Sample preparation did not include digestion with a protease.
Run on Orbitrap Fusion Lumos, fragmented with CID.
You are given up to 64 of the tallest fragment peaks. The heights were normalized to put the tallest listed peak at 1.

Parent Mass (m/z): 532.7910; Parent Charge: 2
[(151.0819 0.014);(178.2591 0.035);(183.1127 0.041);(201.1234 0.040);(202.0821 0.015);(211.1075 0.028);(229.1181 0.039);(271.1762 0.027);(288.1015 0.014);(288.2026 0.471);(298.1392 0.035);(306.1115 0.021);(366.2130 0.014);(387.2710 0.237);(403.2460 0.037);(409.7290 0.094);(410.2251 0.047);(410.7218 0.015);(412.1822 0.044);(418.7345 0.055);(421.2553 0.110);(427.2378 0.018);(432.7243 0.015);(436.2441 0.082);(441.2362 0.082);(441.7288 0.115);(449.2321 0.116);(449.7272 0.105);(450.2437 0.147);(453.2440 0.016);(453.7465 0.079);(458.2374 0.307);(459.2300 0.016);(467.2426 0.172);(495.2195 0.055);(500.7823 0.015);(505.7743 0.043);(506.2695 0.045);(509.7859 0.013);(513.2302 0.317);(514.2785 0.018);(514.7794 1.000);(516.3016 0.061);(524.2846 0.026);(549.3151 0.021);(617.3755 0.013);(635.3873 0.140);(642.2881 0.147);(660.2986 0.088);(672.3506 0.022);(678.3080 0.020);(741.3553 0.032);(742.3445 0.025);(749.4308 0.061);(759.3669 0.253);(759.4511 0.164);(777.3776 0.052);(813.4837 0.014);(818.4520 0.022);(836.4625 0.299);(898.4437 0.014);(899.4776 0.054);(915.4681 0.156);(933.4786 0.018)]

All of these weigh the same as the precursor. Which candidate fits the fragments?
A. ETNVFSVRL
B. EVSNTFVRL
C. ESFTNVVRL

B
b and y ions that find a matching peak: 6 for A, 11 for B and 6 for C.

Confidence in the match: firm
Peak identities:
m/z 201.12: a2
m/z 202.08: int SN
m/z 211.11: b2-H2O
m/z 229.12: b2
m/z 271.18: y2-NH3
m/z 288.20: y2
m/z 298.14: b3-H2O
m/z 366.21: y6-H2O²⁺
m/z 387.27: y3
m/z 403.25: int FVR
m/z 409.73: y7-H2O²⁺
m/z 410.23: y7-NH3²⁺
m/z 412.18: b4-H2O
m/z 418.73: y7²⁺
m/z 458.24: b8-H2O²⁺
m/z 467.24: b8²⁺
m/z 513.23: b5-H2O
m/z 617.38: y5-H2O
m/z 635.39: y5
m/z 660.30: b6-H2O
m/z 678.31: b6
m/z 749.43: y6
m/z 759.37: b7-H2O
m/z 777.38: b7
m/z 818.45: y7-H2O
m/z 836.46: y7
m/z 915.47: b8-H2O
m/z 933.48: b8
Probable second peptide in the scan: GTM[Oxidation]PLRNIF (2+, m/z 532.78): b3 306.11, y4 549.32, b6 672.35, y6 759.45, b8 899.48